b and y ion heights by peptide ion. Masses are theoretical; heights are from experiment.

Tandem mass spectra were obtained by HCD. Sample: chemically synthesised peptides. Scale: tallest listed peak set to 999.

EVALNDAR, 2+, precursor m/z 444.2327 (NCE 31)
175.119	218	y1
229.118	138	b2
246.156	565	y2
294.659	61	y5(2+)
300.155	61	b3
330.177	44	y6(2+)
361.183	166	y3
475.226	791	y4
588.310	382	y5
642.309	46	b6
659.347	999	y6

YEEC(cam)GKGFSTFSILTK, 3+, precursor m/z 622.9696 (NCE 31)
147.113	224	y1
248.160	584	y2
293.113	999	b2
354.718	22	y6(2+)
361.245	453	y3
422.156	99	b3
474.329	118	y4
561.361	469	y5
614.850	121	y11(2+)
643.361	255	y12(2+)
708.429	426	y6
723.376	524	y13(2+)
787.898	948	y14(2+)
809.477	310	y7
824.324	77	b7
852.419	739	y15(2+)
896.509	398	y8
971.393	65	b8
1043.577	122	y9
1100.599	622	y10
1159.472	24	b10
1228.694	34	y11
1285.715	147	y12

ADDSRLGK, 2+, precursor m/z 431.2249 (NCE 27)
147.113	714	y1
187.071	527	b2
204.134	133	y2
280.679	333	y5(2+)
302.098	128	b3
317.218	74	y3
338.193	817	y6(2+)
395.706	597	y7(2+)
473.319	88	y4
545.231	99	b5
560.352	515	y5
675.378	999	y6
790.405	608	y7

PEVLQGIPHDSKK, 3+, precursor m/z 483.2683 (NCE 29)
147.113	288	y1
227.103	396	b2
307.666	39	y5(2+)
326.171	205	b3
356.193	759	y6(2+)
362.240	56	y3
439.255	126	b4
441.246	56	y8(2+)
477.267	431	y4
505.275	182	y9(2+)
543.783	52	b10(2+)
561.817	176	y10(2+)
567.314	102	b5
611.351	378	y11(2+)
614.326	134	y5
624.335	458	b6
651.346	86	b12(2+)
675.872	225	y12(2+)
711.378	999	y6
737.419	78	b7
881.484	117	y8

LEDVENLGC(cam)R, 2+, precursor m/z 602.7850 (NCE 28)
175.119	92	y1
243.134	741	b2
335.150	69	y2
358.161	650	b3
374.674	10	y6(2+)
392.171	566	y3
424.208	12	y7(2+)
457.229	101	b4
481.722	16	y8(2+)
505.255	197	y4
546.243	33	y9(2+)
586.272	44	b5
619.298	455	y5
700.315	30	b6
748.341	728	y6
813.399	36	b7
847.409	258	y7
870.420	3	b8
962.436	999	y8
1091.479	155	y9

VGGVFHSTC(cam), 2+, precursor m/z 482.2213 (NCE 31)
157.097	363	b2
179.048	385	y1
214.119	217	b3
280.096	46	y2
313.187	22	b4
342.677	5	b7(2+)
367.128	34	y3
375.666	14	y6(2+)
404.176	11	y7(2+)
432.687	15	y8(2+)
460.255	7	b5
504.187	365	y4
597.314	38	b6
651.255	318	y5
684.346	27	b7
750.324	58	y6
785.394	30	b8
807.345	292	y7
864.367	999	y8

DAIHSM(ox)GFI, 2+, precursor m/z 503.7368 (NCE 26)
132.102	641	y1
187.071	86	b2
279.170	127	y2
300.155	13	b3
336.145	28	b6(2+)
336.192	18	y3
364.655	184	b7(2+)
437.214	97	b4
438.189	119	b8(2+)
524.246	61	b5
570.259	13	y5
671.282	190	b6
707.318	54	y6
728.303	999	b7
820.402	71	y7
875.372	943	b8

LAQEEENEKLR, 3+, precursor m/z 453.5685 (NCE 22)
175.119	11	y1
185.128	273	b2
208.653	2	y3(2+)
273.174	2	y4(2+)
288.203	12	y2
313.187	40	b3
330.195	18	y5(2+)
394.717	34	y6(2+)
416.298	11	y3
442.230	15	b4
459.238	83	y7(2+)
523.759	310	y8(2+)
545.341	5	y4
571.272	10	b5
587.789	999	y9(2+)
592.793	2	b10(2+)
623.307	770	y10(2+)
659.383	10	y5
700.315	2	b6
788.426	10	y6
917.469	13	y7
1046.511	10	y8
1071.495	1	b9

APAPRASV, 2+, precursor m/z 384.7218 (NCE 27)
118.086	13	y1
169.097	319	b2
205.118	6	y2
240.134	62	b3
247.148	2	b5(2+)
265.158	35	y5(2+)
276.155	1	y3
282.666	1	b6(2+)
300.677	18	y6(2+)
326.182	7	b7(2+)
337.187	1	b4
349.203	999	y7(2+)
432.257	11	y4
493.288	4	b5
529.309	622	y5
564.325	5	b6
600.346	471	y6
651.357	14	b7
697.399	131	y7

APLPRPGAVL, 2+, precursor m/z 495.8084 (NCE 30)
132.102	105	y1
169.097	301	b2
231.170	36	y2
282.181	84	b3
345.208	14	b7(2+)
355.221	23	y7(2+)
380.727	37	b8(2+)
411.763	15	y8(2+)
430.261	41	b9(2+)
456.282	20	y5
460.290	110	y9(2+)
535.335	19	b5
612.383	15	y6
689.409	28	b7
709.436	999	y7
760.446	176	b8
822.520	259	y8
859.515	135	b9
919.572	49	y9

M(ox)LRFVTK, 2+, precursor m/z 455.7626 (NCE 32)
147.113	999	y1
248.160	772	y2
261.127	28	b2
282.652	40	b4(2+)
332.186	42	b5(2+)
347.229	42	y3
382.245	54	y6(2+)
382.710	42	b6(2+)
417.228	144	b3
494.297	67	y4
564.296	381	b4
650.398	148	y5
663.365	883	b5
763.482	74	y6
764.412	509	b6